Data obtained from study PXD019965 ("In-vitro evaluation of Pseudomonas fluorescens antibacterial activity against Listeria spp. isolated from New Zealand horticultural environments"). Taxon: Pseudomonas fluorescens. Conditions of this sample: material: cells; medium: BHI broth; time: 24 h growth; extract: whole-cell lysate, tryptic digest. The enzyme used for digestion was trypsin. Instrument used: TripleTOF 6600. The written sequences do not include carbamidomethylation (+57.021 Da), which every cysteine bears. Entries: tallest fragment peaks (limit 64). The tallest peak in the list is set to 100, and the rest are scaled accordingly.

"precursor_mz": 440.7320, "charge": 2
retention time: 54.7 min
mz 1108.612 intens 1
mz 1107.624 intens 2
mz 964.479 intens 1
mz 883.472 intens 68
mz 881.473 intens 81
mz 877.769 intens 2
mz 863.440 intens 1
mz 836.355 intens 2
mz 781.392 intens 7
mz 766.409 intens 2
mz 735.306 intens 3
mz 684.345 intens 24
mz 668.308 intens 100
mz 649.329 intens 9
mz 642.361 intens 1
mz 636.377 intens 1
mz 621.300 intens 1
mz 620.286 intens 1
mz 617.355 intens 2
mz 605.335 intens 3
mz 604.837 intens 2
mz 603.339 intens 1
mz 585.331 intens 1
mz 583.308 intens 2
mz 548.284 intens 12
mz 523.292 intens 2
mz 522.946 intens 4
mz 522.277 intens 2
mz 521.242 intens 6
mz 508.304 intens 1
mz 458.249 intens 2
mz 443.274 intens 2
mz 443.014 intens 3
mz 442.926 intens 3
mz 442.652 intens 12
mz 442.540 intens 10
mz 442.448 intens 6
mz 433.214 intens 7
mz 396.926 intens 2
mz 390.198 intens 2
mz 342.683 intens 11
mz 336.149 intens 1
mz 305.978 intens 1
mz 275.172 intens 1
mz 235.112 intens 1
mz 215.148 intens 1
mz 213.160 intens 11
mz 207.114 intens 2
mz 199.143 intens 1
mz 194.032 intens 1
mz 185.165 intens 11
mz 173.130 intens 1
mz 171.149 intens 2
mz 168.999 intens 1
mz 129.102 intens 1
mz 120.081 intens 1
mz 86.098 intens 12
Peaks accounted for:
mz,ion
275.172,y3
390.198,y4
521.242,y5
668.308,y6
781.392,y7
213.160,b2
129.102,y1-H2O
185.165,a2
86.098,L/I immonium
120.081,F immonium
Rank 1: VIFMDAGK
How sure: 99%
Modified residues: none | Chemical formula: C40H65N9O11S | Theoretical neutral mass: 879.4524 Da | Precursor mass error: -3.4 ppm | Matched intensity: 33% | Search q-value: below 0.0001 | Stretches of unproven order: A6-K8